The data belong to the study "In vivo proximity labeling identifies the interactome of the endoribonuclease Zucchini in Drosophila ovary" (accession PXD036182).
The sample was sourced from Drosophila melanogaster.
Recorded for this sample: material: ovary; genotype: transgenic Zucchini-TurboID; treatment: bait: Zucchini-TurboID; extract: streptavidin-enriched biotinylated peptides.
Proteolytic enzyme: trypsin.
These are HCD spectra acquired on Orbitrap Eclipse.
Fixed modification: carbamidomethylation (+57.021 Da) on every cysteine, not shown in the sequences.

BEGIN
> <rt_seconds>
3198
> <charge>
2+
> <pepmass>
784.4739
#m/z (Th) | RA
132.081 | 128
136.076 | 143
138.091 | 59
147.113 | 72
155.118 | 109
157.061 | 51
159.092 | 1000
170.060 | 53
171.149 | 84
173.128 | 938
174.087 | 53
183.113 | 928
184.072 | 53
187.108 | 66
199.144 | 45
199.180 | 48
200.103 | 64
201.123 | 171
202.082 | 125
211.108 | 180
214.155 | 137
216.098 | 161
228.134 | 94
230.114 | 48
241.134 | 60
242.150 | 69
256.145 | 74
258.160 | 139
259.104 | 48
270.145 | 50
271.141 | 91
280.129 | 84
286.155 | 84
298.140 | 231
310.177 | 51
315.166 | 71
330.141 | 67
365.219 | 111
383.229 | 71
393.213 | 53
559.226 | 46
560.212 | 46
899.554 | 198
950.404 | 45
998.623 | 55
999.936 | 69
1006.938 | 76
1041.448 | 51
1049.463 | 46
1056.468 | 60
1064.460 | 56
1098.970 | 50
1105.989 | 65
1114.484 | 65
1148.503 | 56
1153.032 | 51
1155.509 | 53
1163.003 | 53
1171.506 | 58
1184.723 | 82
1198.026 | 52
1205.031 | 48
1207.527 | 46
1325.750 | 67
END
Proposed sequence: QAAISVVPSAASLIIK
Match probability: 90%
Other candidates: none in contention
Formula: C71H126N18O21; Calculated monoisotopic mass: 1566.9345 Da; Mass error: -0.8 ppm; Share of listed intensity explained: 7%; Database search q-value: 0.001; Protein's organism: Drosophila melanogaster
Marked peaks: y1 at 147.113, b2 at 200.103, b3 at 271.141, y9 at 899.554, y10 at 998.623, y12 at 1184.723